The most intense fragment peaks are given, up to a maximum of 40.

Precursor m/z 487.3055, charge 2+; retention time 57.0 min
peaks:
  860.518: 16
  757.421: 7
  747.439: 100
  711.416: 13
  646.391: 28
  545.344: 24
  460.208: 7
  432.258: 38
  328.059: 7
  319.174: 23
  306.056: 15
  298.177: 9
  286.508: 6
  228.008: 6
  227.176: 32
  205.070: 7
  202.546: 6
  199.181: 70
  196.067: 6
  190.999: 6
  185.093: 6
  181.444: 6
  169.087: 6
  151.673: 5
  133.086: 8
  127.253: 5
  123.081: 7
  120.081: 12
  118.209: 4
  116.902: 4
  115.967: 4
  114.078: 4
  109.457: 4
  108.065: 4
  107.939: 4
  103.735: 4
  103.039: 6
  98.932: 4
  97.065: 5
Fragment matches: 199.181 is a2; 227.176 is b2; 319.174 is y3; 432.258 is y4; 545.344 is y5; 646.391 is y6; 747.439 is y7; 860.518 is y8
What it could be:
1) LLTTILGSR [very strong, 99%]
Theoretical neutral mass: 972.5968 Da
Precursor mass error: -0.3 ppm
Cleavages seen: 6 of 8
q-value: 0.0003
Protein match: FANCJ-like helicase, putative (PBANKA_1034100, A0A509ALM8)
Protein positions: 153-161
Protein's organism: Plasmodium berghei

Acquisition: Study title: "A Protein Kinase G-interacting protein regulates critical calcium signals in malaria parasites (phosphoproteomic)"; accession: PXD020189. Biological source: Plasmodium berghei ANKA. Enzyme used for proteolysis: trypsin. The instrument was Orbitrap Fusion Lumos.